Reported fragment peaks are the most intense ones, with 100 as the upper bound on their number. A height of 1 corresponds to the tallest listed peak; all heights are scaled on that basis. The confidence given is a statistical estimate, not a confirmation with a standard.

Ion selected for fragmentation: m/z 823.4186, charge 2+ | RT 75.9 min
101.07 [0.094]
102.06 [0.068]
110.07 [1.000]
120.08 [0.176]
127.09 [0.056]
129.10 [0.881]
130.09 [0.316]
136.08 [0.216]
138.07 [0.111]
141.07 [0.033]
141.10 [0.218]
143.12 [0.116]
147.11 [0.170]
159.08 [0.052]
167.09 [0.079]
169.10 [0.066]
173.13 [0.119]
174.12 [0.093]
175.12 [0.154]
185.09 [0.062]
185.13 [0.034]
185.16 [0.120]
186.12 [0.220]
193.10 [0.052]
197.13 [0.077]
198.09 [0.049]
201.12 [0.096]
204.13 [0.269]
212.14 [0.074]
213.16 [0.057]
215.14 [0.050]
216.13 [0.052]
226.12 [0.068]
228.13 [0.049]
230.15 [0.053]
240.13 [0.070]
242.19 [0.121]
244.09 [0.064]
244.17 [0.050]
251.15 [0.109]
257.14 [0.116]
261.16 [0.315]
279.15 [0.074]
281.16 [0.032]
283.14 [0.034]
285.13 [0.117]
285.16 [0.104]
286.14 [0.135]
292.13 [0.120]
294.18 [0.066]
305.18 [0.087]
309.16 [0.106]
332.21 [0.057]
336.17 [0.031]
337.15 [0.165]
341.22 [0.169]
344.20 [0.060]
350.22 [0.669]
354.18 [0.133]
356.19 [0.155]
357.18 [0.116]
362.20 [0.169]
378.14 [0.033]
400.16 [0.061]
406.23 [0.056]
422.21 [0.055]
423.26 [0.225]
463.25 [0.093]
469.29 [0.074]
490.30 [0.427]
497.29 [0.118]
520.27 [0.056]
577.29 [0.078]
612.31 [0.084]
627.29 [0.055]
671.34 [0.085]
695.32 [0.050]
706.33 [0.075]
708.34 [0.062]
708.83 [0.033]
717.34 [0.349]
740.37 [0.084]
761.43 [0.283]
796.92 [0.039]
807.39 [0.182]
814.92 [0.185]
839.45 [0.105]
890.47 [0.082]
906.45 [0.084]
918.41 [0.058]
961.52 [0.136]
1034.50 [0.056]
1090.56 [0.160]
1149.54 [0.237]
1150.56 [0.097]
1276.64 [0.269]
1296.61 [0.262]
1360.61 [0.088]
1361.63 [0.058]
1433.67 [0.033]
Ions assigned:
  147.11 y(1)
  204.13 y(2)
  305.18 y(3)
  406.23 y(4)
  520.27 y(5)
  706.33 y(6)
  807.39 y(7)
  906.45 y(8)
  1034.50 y(9)
  1149.54 y(10)
  1296.61 y(11)
  1433.67 y(12)
  717.34 y(12)²⁺
  213.16 b(2)
  350.22 b(3)
  497.29 b(4)
  612.31 b(5)
  740.37 b(6)
  839.45 b(7)
  129.10 y(1)-H2O
  130.09 y(1)-NH3
  186.12 y(2)-H2O
  708.34 y(12)-H2O²⁺
  708.83 y(12)-NH3²⁺
  332.21 b(3)-H2O
  185.16 a(2)
  469.29 a(4)
  400.16 internal-HFD
  101.07 imm. Q
  110.07 imm. H
  120.08 imm. F
Proposed sequence: VLHFDQVTE[Carbamidomethyl]NTTGK, moderate

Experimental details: Derived from Homo sapiens. The peptides result from digestion with trypsin. Instrument: Q Exactive; fragmentation: HCD.